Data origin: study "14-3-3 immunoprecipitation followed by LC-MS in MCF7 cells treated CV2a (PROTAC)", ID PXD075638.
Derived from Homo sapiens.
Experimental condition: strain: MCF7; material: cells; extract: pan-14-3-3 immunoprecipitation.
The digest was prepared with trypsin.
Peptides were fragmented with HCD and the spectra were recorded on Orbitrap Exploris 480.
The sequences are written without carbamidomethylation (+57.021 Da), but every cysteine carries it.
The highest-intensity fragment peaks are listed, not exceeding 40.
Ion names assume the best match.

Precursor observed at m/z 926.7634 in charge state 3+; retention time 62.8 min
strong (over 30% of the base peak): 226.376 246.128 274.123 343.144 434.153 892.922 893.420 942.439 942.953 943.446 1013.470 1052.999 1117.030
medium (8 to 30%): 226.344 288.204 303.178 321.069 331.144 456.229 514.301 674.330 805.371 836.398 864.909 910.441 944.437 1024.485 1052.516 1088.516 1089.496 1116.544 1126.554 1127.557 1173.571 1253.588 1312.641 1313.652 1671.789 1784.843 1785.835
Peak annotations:
y2 +IR: 288.204
y4 +PE: 514.301
y5 +C: 674.330
y6 +M: 805.371
y7 +H: 942.439
y8 +A: 1013.470
y9 +I: 1126.554
y11 +SV: 1312.641
y16: 1784.843
y16^2: 892.922
b2 +IC: 274.123
b3 +C: 434.153
a2: 246.128
internal-CIG: 331.144
y16^2 isotope: 893.420
y7 isotope: 943.446
y9 isotope: 1127.557
y11 isotope: 1313.652
y16 isotope: 1785.835
Possible peptides:
1. ICCIGAGYVGGPTCSVIAHMCPEIR: 0.90
Elemental formula: C116H188N34O35S5
Theoretical neutral mass: 2777.2580 Da
Precursor error: +3.7 ppm
Bond coverage: 11 of 24
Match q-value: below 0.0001
From protein: UDP-glucose 6-dehydrogenase (UGDH, O60701)
Position in protein: 7-31
Protein's organism: Homo sapiens
Measured neutral mass: 2777.268 Da